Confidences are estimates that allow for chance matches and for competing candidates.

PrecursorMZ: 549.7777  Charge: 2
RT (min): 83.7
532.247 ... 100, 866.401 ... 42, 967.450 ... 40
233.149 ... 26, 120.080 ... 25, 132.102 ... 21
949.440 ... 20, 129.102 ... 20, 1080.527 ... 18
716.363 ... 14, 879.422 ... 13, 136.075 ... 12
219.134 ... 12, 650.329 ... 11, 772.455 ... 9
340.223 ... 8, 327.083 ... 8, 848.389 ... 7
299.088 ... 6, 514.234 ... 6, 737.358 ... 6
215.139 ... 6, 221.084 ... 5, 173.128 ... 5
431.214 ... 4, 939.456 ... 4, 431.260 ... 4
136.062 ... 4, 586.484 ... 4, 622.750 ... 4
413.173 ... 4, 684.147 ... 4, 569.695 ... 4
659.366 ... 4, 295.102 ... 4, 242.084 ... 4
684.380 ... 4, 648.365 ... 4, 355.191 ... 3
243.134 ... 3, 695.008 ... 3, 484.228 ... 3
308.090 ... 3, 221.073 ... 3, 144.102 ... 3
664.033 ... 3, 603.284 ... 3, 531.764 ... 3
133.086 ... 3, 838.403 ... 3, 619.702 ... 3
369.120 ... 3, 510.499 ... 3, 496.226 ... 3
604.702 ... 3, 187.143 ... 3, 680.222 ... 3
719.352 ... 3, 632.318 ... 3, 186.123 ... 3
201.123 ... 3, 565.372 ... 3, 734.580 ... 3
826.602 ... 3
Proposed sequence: KTFSWSETL
Confidence in the match: 0.99
Calculated mass: 1097.5393 Da
Intensity explained: 39%
Backbone bonds with an ion: 4 of 8
Species: Homo sapiens
Observed mass: 1097.541 Da
Order taken from the database: K1-W5
Fragment annotation:
  132.102 y1+
  233.149 y2+
  650.329 b5+
  737.358 b6+
  866.401 b7+
  967.450 b8+
  484.228 b8++
  215.139 y2-H2O+
  431.214 y4-H2O+
  632.318 b5-H2O+
  719.352 b6-H2O+
  848.389 b7-H2O+
  949.440 b8-H2O+
  838.403 a7+
  939.456 a8+
  120.080 Imm-F

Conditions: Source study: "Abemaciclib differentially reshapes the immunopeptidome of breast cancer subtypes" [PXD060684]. Origin (species): Homo sapiens. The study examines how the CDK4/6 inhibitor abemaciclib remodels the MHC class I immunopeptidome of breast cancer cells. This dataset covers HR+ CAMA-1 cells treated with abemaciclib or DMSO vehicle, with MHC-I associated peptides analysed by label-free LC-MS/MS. Conditions of this sample: strain: CAMA-1; material: cell line; health: breast adenocarcinoma (HR+); treatment: abemaciclib. The peptides were measured without protease digestion. Instrument of acquisition: LTQ FT.